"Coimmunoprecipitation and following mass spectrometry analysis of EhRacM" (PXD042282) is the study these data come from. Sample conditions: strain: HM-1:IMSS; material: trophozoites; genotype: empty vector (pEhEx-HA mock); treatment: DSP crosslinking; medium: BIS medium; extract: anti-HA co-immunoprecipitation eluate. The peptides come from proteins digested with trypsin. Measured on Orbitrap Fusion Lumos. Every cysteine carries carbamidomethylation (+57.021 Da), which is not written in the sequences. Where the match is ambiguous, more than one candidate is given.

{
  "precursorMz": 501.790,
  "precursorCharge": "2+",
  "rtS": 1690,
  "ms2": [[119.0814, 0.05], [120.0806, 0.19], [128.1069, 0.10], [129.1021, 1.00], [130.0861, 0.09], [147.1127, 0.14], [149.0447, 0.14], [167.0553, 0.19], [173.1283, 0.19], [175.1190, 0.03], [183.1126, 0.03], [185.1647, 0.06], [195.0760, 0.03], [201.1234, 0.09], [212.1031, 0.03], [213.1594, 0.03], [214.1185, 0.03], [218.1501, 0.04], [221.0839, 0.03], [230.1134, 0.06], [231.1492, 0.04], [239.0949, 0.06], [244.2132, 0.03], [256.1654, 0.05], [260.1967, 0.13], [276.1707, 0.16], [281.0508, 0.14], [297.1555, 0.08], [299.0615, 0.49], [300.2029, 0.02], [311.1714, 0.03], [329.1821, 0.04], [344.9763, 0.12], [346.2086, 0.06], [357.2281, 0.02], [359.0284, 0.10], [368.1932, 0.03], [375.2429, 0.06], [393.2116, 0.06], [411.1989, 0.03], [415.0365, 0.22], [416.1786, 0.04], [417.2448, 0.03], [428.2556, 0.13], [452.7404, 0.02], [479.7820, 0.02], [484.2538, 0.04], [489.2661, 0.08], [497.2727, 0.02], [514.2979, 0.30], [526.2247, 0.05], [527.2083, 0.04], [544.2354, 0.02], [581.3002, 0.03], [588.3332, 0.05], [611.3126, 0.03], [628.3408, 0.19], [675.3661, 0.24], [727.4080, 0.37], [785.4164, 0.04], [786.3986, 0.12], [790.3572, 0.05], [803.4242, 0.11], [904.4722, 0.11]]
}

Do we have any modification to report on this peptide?
No, nothing to report.

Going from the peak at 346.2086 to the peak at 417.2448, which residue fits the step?
Taking the difference yields 71.0362, in agreement with alanine (A), residue mass 71.0371.

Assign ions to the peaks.
147.1127: y1
218.1501: y2
346.2086: y3
417.2448: y4
514.2979: y5
628.3408: y6
727.4080: y7
428.2556: y8^2
276.1707: b2
375.2429: b3
129.1021: y1-H2O
130.0861: y1-NH3
201.1234: y2-NH3
329.1821: y3-NH3
497.2727: y5-NH3
611.3126: y6-NH3
357.2281: b3-H2O
297.1555: internal PAQ
311.1714: internal VNP
368.1932: internal PAQA
411.1989: internal NPAQ
120.0806: imm(F)

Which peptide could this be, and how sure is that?
1. FKVNPAQAK - 0.99

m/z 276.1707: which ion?
The peak at m/z 276.1707 is the ion b2, which here means the first 2 residues (FK), charge 1+.

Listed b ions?
b2 and b3.

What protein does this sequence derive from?
NADP-dependent alcohol dehydrogenase 3 (ADH3, Q24857), residues 128 to 136.